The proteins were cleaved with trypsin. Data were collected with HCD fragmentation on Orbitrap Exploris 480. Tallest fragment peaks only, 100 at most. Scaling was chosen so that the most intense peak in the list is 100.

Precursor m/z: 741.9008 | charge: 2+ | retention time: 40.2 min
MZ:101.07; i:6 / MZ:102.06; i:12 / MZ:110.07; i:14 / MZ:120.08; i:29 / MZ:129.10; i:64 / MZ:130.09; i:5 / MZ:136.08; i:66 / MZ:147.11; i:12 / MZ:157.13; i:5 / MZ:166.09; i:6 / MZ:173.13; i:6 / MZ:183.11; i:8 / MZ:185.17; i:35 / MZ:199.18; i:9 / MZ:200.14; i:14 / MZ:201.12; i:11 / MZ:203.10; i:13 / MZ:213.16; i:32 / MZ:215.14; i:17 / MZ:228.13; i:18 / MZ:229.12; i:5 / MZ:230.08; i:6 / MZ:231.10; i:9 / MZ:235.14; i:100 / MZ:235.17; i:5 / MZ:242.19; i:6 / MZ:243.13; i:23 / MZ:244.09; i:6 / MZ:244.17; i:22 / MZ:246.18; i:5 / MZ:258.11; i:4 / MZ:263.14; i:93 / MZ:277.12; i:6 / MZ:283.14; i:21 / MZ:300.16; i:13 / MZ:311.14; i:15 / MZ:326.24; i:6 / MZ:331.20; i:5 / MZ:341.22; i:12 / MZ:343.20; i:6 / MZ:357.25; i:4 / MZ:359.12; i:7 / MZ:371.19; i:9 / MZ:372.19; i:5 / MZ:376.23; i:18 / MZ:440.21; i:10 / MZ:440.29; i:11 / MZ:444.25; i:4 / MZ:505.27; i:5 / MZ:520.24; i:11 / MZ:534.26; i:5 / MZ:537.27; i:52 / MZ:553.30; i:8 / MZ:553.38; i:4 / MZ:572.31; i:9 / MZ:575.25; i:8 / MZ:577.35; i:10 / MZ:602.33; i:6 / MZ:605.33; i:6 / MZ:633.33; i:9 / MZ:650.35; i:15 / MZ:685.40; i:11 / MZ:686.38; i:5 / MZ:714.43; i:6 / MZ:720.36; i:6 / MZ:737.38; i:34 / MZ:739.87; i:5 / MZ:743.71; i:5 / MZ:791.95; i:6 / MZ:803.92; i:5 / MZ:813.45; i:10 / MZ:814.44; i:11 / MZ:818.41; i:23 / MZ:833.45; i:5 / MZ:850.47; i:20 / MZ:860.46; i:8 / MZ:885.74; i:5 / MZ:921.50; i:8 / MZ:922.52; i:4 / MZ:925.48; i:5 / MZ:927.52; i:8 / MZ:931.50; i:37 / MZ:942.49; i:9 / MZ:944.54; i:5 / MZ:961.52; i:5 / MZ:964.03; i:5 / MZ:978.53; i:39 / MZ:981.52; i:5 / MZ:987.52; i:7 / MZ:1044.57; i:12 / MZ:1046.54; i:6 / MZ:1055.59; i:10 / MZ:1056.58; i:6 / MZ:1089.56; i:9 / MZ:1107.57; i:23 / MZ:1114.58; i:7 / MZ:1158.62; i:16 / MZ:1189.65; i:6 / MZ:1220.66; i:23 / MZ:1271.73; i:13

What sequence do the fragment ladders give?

The 2+ precursor at m/z 741.9008 corresponds to a neutral mass of 1481.787 Da.

Start at 19.018 (water plus a proton) and follow the y series from the C-terminus:
y1 166.09: +147.07 = F
y 537.27: +371.18 = a stretch that the mass alone does not identify
y 650.35: +113.08 = L/I
y 737.38: +87.03 = S
y 850.47: +113.09 = L/I
y 921.50: +71.03 = A
y 978.53: +57.03 = G
y 1107.57: +129.04 = E
y 1220.66: +113.09 = L/I
What is left from the last y ion to MH+: 262.13 = a gap that may be V + Y (this step gives no order)

The b series is read from the N-terminus and starts from a proton (1.007):
b2 263.14: +262.13 = a gap that may be V + Y (this step gives no order)
b3 376.23: +113.09 = L/I
b4 505.27: +129.04 = E
b 633.33: +128.06 = a gap that may be Q, or A + G (this step gives no order)
b 833.45: +200.12 = a gap that may be L/I + S, or T + V (this step gives no order)
b 1189.65: +356.20 = a stretch that the mass alone does not identify
From the final b ion to the whole peptide (MH+ minus water): 275.13 = a gap that may be F + Q, or K + M(+15.99) (this step gives no order)

The complement of y 537.27 lies 243.12 from b 1189.65: a gap that may be D + K, or G + W, or R + S (this step gives no order)
The complement of y 166.09 lies 128.06 from b 1189.65: Q

What the steps support is [262.13 Da]LEGALSL[243.12 Da]QF; they leave the rest open. Leu and Ile weigh the same, so both are written L.

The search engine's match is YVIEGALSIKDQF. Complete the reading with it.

YV weighs 262.132, for the gap of 262.13.
KD weighs 243.122, for the gap of 243.12.
Calculated mass 1481.777 Da; observed 1481.787 Da.

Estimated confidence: 99%
Fragment assignments:
* 101.07 = imm. Q
* 102.06 = imm. E
* 120.08 = imm. F
* 136.08 = imm. Y
* 166.09 = y1
* 173.13 = int. LS-CO
* 183.11 = int. LS-H2O
* 201.12 = int. LS
* 215.14 = int. IE-CO
* 235.14 = a2
* 242.19 = int. IK
* 243.13 = int. IE
* 244.09 = int. DQ
* 258.11 = int. EGA
* 263.14 = b2
* 277.12 = y2-NH3
* 300.16 = int. IEG
* 371.19 = int. IEGA
* 372.19 = int. KDQ
* 376.23 = b3
* 444.25 = int. SIKD
* 505.27 = b4
* 520.24 = y4-NH3
* 537.27 = y4
* 605.33 = a6
* 633.33 = b6
* 650.35 = y5
* 720.36 = y6-NH3
* 737.38 = y6
* 833.45 = b8
* 850.47 = y7
* 921.50 = y8
* 978.53 = y9
* 1089.56 = y10-H2O
* 1107.57 = y10
* 1189.65 = b11
* 1220.66 = y11
Another precursor seems to contribute: VILNILSENMLPK, charge 2, m/z 742.44; its peaks: y1 147.11, b2 213.16, y2 244.17, b3 326.24, y3 357.25, b4 440.29, y7 818.41, y8 931.50, y10 1158.62